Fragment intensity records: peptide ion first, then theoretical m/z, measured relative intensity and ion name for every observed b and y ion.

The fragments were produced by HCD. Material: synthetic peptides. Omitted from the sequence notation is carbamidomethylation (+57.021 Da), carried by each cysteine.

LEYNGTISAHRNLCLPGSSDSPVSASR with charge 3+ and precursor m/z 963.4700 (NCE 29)
BEGIN PEAKS
mz:175.119 intensity:4 ann:y(1)
mz:243.134 intensity:39 ann:b(2)
mz:262.151 intensity:2 ann:y(2)
mz:333.188 intensity:3 ann:y(3)
mz:406.197 intensity:6 ann:b(3)
mz:420.220 intensity:3 ann:y(4)
mz:520.240 intensity:5 ann:b(4)
mz:573.773 intensity:49 ann:y(12) 2+
mz:577.262 intensity:2 ann:b(5)
mz:616.341 intensity:9 ann:y(6)
mz:621.815 intensity:2 ann:b(11) 2+
mz:630.315 intensity:8 ann:y(13) 2+
mz:678.309 intensity:3 ann:b(6)
mz:678.836 intensity:4 ann:b(12) 2+
mz:703.373 intensity:37 ann:y(7)
mz:735.378 intensity:9 ann:b(13) 2+
mz:791.393 intensity:2 ann:b(7)
mz:815.394 intensity:31 ann:b(14) 2+
mz:818.400 intensity:7 ann:y(8)
mz:871.936 intensity:38 ann:b(15) 2+
mz:901.944 intensity:12 ann:y(17) 2+
mz:905.432 intensity:10 ann:y(9)
mz:949.463 intensity:7 ann:b(9)
mz:970.474 intensity:15 ann:y(18) 2+
mz:992.464 intensity:9 ann:y(10)
mz:1005.992 intensity:12 ann:y(19) 2+
mz:1049.486 intensity:44 ann:y(11)
mz:1049.508 intensity:44 ann:y(20) 2+
mz:1086.521 intensity:3 ann:b(10)
mz:1106.050 intensity:17 ann:y(21) 2+
mz:1146.539 intensity:100 ann:y(12)
mz:1156.574 intensity:4 ann:y(22) 2+
mz:1185.085 intensity:15 ann:y(23) 2+
mz:1242.106 intensity:12 ann:y(24) 2+
mz:1242.623 intensity:32 ann:b(11)
mz:1259.623 intensity:9 ann:y(13)
mz:1323.638 intensity:9 ann:y(25) 2+
mz:1419.653 intensity:5 ann:y(14)
mz:1742.864 intensity:3 ann:b(15)
END PEAKS

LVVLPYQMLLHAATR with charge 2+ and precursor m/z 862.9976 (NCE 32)
BEGIN PEAKS
mz:175.119 intensity:3 ann:y(1)
mz:213.160 intensity:52 ann:b(2)
mz:276.167 intensity:1 ann:y(2)
mz:312.228 intensity:44 ann:b(3)
mz:347.204 intensity:2 ann:y(3)
mz:391.238 intensity:1 ann:y(7) 2+
mz:418.241 intensity:6 ann:y(4)
mz:425.312 intensity:3 ann:b(4)
mz:520.787 intensity:2 ann:y(9) 2+
mz:522.365 intensity:1 ann:b(5)
mz:555.300 intensity:10 ann:y(5)
mz:602.319 intensity:5 ann:y(10) 2+
mz:650.845 intensity:41 ann:y(11) 2+
mz:668.384 intensity:10 ann:y(6)
mz:707.387 intensity:16 ann:y(12) 2+
mz:756.921 intensity:2 ann:y(13) 2+
mz:781.468 intensity:9 ann:y(7)
mz:912.508 intensity:13 ann:y(8)
mz:1040.567 intensity:10 ann:y(9)
mz:1203.630 intensity:8 ann:y(10)
mz:1300.683 intensity:100 ann:y(11)
mz:1413.767 intensity:10 ann:y(12)
mz:1512.836 intensity:7 ann:y(13)
END PEAKS

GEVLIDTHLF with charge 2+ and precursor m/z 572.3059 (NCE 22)
BEGIN PEAKS
mz:166.086 intensity:18 ann:y(1)
mz:187.071 intensity:49 ann:b(2)
mz:279.170 intensity:4 ann:y(2)
mz:286.140 intensity:100 ann:b(3)
mz:373.198 intensity:1 ann:y(6) 2+
mz:399.224 intensity:50 ann:b(4)
mz:429.740 intensity:7 ann:y(7) 2+
mz:433.224 intensity:3 ann:b(8) 2+
mz:479.274 intensity:35 ann:y(8) 2+
mz:489.766 intensity:61 ann:b(9) 2+
mz:512.308 intensity:18 ann:b(5)
mz:517.277 intensity:13 ann:y(4)
mz:543.795 intensity:1 ann:y(9) 2+
mz:627.335 intensity:2 ann:b(6)
mz:632.304 intensity:51 ann:y(5)
mz:728.383 intensity:1 ann:b(7)
mz:745.388 intensity:73 ann:y(6)
mz:858.472 intensity:52 ann:y(7)
mz:865.441 intensity:4 ann:b(8)
mz:957.540 intensity:14 ann:y(8)
mz:978.525 intensity:9 ann:b(9)
END PEAKS

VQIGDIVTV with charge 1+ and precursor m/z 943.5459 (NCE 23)
BEGIN PEAKS
mz:219.134 intensity:1 ann:y(2)
mz:228.134 intensity:9 ann:b(2)
mz:318.202 intensity:1 ann:y(3)
mz:341.218 intensity:6 ann:b(3)
mz:398.240 intensity:2 ann:b(4)
mz:431.286 intensity:1 ann:y(4)
mz:513.267 intensity:22 ann:b(5)
mz:546.313 intensity:1 ann:y(5)
mz:603.335 intensity:5 ann:y(6)
mz:626.351 intensity:74 ann:b(6)
mz:716.419 intensity:25 ann:y(7)
mz:725.419 intensity:100 ann:b(7)
mz:826.467 intensity:30 ann:b(8)
mz:844.477 intensity:2 ann:y(8)
END PEAKS

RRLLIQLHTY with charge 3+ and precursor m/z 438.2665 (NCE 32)
BEGIN PEAKS
mz:157.108 intensity:6 ann:b(2) 2+
mz:182.081 intensity:46 ann:y(1)
mz:283.129 intensity:32 ann:y(2)
mz:326.734 intensity:5 ann:b(5) 2+
mz:390.764 intensity:100 ann:b(6) 2+
mz:420.188 intensity:7 ann:y(3)
mz:447.306 intensity:95 ann:b(7) 2+
mz:515.835 intensity:60 ann:b(8) 2+
mz:652.462 intensity:4 ann:b(5)
mz:780.520 intensity:15 ann:b(6)
mz:893.604 intensity:14 ann:b(7)
END PEAKS

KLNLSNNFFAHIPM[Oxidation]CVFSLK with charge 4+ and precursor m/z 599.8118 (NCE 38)
BEGIN PEAKS
mz:147.113 intensity:62 ann:y(1)
mz:242.186 intensity:13 ann:b(2)
mz:260.197 intensity:29 ann:y(2)
mz:347.229 intensity:31 ann:y(3)
mz:356.229 intensity:27 ann:b(3)
mz:392.719 intensity:11 ann:b(7) 2+
mz:467.254 intensity:18 ann:b(12) 3+
mz:469.313 intensity:35 ann:b(4)
mz:494.297 intensity:76 ann:y(4)
mz:499.246 intensity:34 ann:y(8) 2+
mz:556.345 intensity:15 ann:b(5)
mz:593.366 intensity:13 ann:y(5)
mz:624.317 intensity:11 ann:y(10) 2+
mz:659.836 intensity:11 ann:y(11) 2+
mz:670.388 intensity:32 ann:b(6)
mz:733.370 intensity:23 ann:y(12) 2+
mz:753.396 intensity:29 ann:y(6)
mz:784.431 intensity:43 ann:b(7)
mz:822.422 intensity:10 ann:b(14) 2+
mz:997.485 intensity:100 ann:y(8)
END PEAKS

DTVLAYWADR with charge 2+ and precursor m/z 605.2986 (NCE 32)
BEGIN PEAKS
mz:175.119 intensity:21 ann:y(1)
mz:217.082 intensity:24 ann:b(2)
mz:290.146 intensity:5 ann:y(2)
mz:316.150 intensity:29 ann:b(3)
mz:355.666 intensity:2 ann:y(5) 2+
mz:361.183 intensity:11 ann:y(3)
mz:429.234 intensity:10 ann:b(4)
mz:497.261 intensity:1 ann:y(8) 2+
mz:500.271 intensity:4 ann:b(5)
mz:547.262 intensity:29 ann:y(4)
mz:663.335 intensity:1 ann:b(6)
mz:710.326 intensity:61 ann:y(5)
mz:781.363 intensity:100 ann:y(6)
mz:894.447 intensity:77 ann:y(7)
mz:993.515 intensity:16 ann:y(8)
END PEAKS

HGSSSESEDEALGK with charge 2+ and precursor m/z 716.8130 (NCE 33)
BEGIN PEAKS
mz:147.113 intensity:29 ann:y(1)
mz:195.088 intensity:83 ann:b(2)
mz:204.134 intensity:100 ann:y(2)
mz:282.120 intensity:16 ann:b(3)
mz:317.218 intensity:46 ann:y(3)
mz:369.152 intensity:11 ann:b(4)
mz:388.255 intensity:32 ann:y(4)
mz:458.668 intensity:8 ann:b(9) 2+
mz:517.298 intensity:19 ann:y(5)
mz:523.189 intensity:12 ann:b(10) 2+
mz:585.226 intensity:16 ann:b(6)
mz:801.301 intensity:13 ann:b(8)
mz:916.328 intensity:46 ann:b(9)
mz:1045.370 intensity:25 ann:b(10)
mz:1064.474 intensity:15 ann:y(10)
mz:1116.408 intensity:56 ann:b(11)
mz:1151.506 intensity:12 ann:y(11)
mz:1229.492 intensity:30 ann:b(12)
mz:1238.538 intensity:32 ann:y(12)
mz:1295.560 intensity:40 ann:y(13)
END PEAKS